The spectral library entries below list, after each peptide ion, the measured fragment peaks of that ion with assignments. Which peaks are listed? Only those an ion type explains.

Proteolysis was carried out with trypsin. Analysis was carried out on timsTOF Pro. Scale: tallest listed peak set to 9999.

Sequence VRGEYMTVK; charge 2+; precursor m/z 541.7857
908.461  9999 <a8>,
708.343  9340 <a6>,
605.302  7802 <b5>,
819.379  7485 <b7-H2O>,
809.394  6264 <a7>,
736.341  5615 <b6>,
837.389  5585 <b7>,
442.238  5434 <b4>,
577.305  4829 <a5>,
936.455  1889 <b8>,
719.313  1465 <b6-NH3>,
295.112  1051 <internal-YM>,
239.149  1008 <b2-NH3>,
246.179  955 <y2>,
256.179  945 <b2>,
296.171  669 <b3-NH3>,
718.331  584 <b6-H2O>,
350.133  520 <internal-GEY>
Probability correct: 0.99

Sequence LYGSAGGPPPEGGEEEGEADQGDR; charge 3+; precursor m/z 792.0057
847.352  9999 <y8>,
661.291  6708 <y6>,
1671.670  4421 <y16>,
590.248  4360 <y5>,
790.335  4111 <y7>,
800.396  2905 <b9>,
976.389  2734 <y9>,
884.866  2724 <y17++>,
1105.438  2405 <y10>,
772.311  2146 <y7-H2O>,
549.266  1687 <b6>,
1026.486  1567 <b11>,
1140.533  1467 <b13>,
588.275  1437 <b7-H2O>,
606.284  1138 <b7>,
1083.508  1078 <b12>,
492.243  988 <b5>,
475.220  978 <y4>,
373.137  948 <internal-EGGE>,
787.812  918 <y15++>,
567.241  888 <internal-PPEGGE>,
478.230  878 <internal-PPPEG>,
347.161  868 <y3>,
1269.572  868 <b14>,
608.740  768 <y11-H2O++>
Probability correct: 0.99

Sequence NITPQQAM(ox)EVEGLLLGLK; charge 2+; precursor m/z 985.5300
1641.883  9999 <y15>,
1970.054  9701 <parent>,
1742.932  4663 <y16>,
713.489  725 <y7>,
842.536  518 <y8>,
976.526  469 <parent-H2O++>,
543.383  453 <y5>,
317.215  435 <y3>,
753.386  422 <b7>,
1288.699  373 <y12>,
941.599  283 <y9>,
329.177  262 <b3>,
682.352  210 <b6>,
862.966  210 <y16-H2O++>,
301.186  152 <a3>,
763.912  114 <y14-H2O++>,
1153.681  111 <y11-CH4SO>,
228.136  109 <b2>
Probability correct: 0.99

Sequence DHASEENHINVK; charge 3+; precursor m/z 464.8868
669.249  9999 <b6>,
783.284  6396 <b7>,
892.349  6396 <a8>,
253.090  5864 <b2>,
324.127  3894 <b3>,
360.225  3654 <y3>,
766.266  2907 <b7-NH3>,
479.234  2331 <internal-NHIN>,
460.680  2163 <b8++>,
920.350  1947 <b8>,
452.173  1803 <b8-NH3++>,
459.213  1731 <parent-NH3+++>
Probability correct: 0.98